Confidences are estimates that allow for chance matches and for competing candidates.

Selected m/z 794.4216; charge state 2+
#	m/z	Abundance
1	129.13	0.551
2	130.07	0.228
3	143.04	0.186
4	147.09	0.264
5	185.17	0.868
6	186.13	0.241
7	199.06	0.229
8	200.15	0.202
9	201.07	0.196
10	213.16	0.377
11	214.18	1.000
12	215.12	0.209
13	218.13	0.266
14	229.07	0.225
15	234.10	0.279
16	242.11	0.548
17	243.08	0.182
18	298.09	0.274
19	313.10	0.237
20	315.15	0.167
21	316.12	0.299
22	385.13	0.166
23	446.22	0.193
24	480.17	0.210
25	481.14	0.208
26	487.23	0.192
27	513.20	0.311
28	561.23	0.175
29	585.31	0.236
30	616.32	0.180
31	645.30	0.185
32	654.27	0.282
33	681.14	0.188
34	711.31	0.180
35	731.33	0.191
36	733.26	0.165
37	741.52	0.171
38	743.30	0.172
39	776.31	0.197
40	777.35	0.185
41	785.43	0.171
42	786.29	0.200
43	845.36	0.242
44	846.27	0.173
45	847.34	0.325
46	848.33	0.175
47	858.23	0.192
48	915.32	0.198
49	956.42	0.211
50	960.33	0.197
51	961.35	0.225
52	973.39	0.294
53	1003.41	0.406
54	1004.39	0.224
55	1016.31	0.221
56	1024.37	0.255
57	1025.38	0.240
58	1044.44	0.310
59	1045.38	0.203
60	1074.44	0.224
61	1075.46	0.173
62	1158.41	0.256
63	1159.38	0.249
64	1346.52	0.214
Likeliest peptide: [Carbamidomethyl]-ALASNAGVNATDVISK, moderate
Ion assignments: 214.18 [a2] | 129.13 [b1] | 242.11 [b2] | 1003.41 [y10] | 847.34 [y8] | 234.10 [y2] | 147.09 [y1] | 313.10 [b3] | 585.31 [b6] | 1074.44 [y11] | 1004.39 [y10 M+1] | 1346.52 [y14] | 446.22 [y4] | 645.30 [y6-17] | 561.23 [y5] | 848.33 [y8 M+1] | 1075.46 [y11 M+1] | 741.52 [b8] | 785.43 [parent-18^2+] | 733.26 [y7]

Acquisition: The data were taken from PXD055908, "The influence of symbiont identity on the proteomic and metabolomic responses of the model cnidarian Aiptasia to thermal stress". This sample is of Exaiptasia diaphana origin. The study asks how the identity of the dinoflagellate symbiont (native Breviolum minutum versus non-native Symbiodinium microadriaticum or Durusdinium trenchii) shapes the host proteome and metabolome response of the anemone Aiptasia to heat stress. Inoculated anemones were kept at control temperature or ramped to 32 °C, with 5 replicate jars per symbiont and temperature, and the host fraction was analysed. The sample: material: host tissue fraction (symbionts removed). Protein digestion was performed with trypsin. For these measurements the instrument was Orbitrap Fusion Lumos and fragmentation was done by HCD. MS2 resolution: low (0.5 m/z tolerance).